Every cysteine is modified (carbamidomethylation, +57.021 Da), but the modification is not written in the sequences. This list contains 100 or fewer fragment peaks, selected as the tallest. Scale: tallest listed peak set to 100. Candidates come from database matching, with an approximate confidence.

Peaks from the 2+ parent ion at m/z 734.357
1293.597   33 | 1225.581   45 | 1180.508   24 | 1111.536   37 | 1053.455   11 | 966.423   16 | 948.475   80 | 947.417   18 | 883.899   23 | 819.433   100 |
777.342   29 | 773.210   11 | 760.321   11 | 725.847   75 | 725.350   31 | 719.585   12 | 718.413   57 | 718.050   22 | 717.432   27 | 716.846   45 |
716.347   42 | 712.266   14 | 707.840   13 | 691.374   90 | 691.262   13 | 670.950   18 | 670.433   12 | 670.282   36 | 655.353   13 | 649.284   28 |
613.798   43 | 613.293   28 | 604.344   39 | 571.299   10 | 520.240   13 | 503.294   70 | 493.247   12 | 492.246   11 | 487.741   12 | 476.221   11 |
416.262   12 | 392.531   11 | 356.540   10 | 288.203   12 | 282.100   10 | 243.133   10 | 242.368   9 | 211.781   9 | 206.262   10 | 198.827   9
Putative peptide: IENYEQSTSQLR
Assignment confidence: 99%
Chemical formula: C61H98N18O24
Intensity explained: 63%
Backbone bonds with an ion: 10 of 11
Identified fragments:
m/z 288.203: y2
m/z 416.262: y3
m/z 503.294: y4
m/z 604.344: y5
m/z 691.374: y6
m/z 819.433: y7
m/z 948.475: y8
m/z 1111.536: y9
m/z 1225.581: y10
m/z 613.293: y10(2+)
m/z 243.133: b2
m/z 520.240: b4
m/z 649.284: b5
m/z 777.342: b6
m/z 1180.508: b10
m/z 1293.597: b11
m/z 760.321: b6-NH3
m/z 947.417: b8-H2O
m/z 492.246: a4
m/z 725.350: precursor-H2O(2+)
m/z 725.847: precursor-NH3(2+)
m/z 613.798: y10(2+) M+1

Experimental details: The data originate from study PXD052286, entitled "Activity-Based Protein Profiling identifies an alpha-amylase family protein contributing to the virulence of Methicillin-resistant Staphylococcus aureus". This sample is of Staphylococcus aureus origin. Sample details: strain: USA300 JE2; material: cells; medium: tryptic soy agar with 100 mM MgCl2; time: 24 h growth; extract: streptavidin enrichment of probe-labelled proteins. Enzyme: trypsin. The fragmentation method was CID, and the measurements were made on LTQ Orbitrap.